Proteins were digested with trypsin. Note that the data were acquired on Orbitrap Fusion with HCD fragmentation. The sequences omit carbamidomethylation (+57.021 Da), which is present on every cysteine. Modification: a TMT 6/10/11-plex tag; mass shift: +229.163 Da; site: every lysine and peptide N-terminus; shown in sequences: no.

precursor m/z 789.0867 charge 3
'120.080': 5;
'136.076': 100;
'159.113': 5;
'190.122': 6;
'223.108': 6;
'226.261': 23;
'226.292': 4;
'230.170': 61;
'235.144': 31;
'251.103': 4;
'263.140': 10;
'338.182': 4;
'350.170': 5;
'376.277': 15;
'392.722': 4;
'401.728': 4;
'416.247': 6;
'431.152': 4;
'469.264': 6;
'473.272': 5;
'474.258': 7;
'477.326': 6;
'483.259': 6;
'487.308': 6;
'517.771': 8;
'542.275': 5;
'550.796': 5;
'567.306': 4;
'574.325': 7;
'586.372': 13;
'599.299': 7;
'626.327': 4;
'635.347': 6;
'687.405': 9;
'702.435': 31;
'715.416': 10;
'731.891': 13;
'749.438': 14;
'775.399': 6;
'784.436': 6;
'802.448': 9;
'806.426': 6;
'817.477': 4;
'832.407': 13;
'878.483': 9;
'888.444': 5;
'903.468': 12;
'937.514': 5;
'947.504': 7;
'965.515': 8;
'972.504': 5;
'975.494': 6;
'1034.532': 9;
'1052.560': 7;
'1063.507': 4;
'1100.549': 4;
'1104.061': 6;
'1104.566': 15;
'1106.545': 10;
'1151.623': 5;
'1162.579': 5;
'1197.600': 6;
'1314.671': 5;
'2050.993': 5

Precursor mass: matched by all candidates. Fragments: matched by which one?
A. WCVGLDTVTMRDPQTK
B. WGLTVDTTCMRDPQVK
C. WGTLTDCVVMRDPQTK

It's C: WGTLTDCVVMRDPQTK. b and y ions with a match: 7 for A, 5 for B and 14 for C.

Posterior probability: 0.99
Peak assignments: whole tag 230.170; y1 376.277; b1 416.247; b2 473.272; y2 477.326; b3 574.325; b4 687.405; y4 702.435; y10(2+) 731.891; y5 817.477; b12(2+) 832.407; b6 903.468; y15(2+) 975.494; b7 1063.507; b8 1162.579